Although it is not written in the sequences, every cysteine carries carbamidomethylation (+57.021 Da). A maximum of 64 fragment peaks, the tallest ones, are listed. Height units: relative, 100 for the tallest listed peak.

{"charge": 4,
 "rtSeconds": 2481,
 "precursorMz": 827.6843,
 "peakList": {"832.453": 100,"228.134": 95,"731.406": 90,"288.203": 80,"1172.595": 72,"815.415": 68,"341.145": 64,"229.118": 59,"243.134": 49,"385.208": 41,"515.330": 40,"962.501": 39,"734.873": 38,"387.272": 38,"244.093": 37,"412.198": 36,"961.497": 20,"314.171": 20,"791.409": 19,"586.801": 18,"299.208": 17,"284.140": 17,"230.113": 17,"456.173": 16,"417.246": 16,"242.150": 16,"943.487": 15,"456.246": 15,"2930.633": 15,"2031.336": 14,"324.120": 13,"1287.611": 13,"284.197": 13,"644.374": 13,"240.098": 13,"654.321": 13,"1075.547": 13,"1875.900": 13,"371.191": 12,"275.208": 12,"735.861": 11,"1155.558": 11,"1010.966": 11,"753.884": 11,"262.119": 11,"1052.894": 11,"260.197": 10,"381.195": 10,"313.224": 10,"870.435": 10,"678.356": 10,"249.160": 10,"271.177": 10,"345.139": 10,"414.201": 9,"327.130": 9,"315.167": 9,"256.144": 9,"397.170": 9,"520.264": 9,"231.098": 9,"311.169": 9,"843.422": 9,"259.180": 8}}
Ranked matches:
* VGALEHAHPWQLEIVAGVIDPNETSEQVIR, 99%
Mods: none; Elemental formula: C147H231N41O46; Precursor mass error: +2.5 ppm
Matched peaks: 288.203 = y2; 387.272 = y3; 515.330 = y4; 644.374 = y5; 731.406 = y6; 832.453 = y7; 961.497 = y8; 1075.547 = y9; 1172.595 = y10; 586.801 = y10^2; 1287.611 = y11; 228.134 = b3; 678.356 = b7; 815.415 = b8; 734.873 = b13^2; 791.409 = b14^2; 271.177 = y2-NH3; 943.487 = y8-H2O; 1155.558 = y10-NH3; 229.118 = internal ID; 231.098 = internal ET; 242.150 = internal QL; 243.134 = internal LE; 244.093 = internal NE; 256.144 = internal PW-CO; 284.140 = internal PW; 284.197 = internal IVA; 314.171 = internal ALE; 327.130 = internal DPN; 341.145 = internal PNE; 345.139 = internal NET; 371.191 = internal QLE; 385.208 = internal GVID; 412.198 = internal PWQ; 456.173 = internal DPNE; 654.321 = internal PWQLE

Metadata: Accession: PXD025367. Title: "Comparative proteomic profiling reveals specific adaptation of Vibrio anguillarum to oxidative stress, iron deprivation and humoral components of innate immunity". Species sampled: Vibrio anguillarum. The study examines how the fish pathogen Vibrio anguillarum adapts its proteome to conditions mimicking vibriosis: growth phase, oxidative stress, iron limitation and exposure to salmon serum (complement). Cell pellets and secretomes were profiled by label-free proteomics. The digesting enzyme was trypsin. Recorded with HCD fragmentation (instrument: Q Exactive).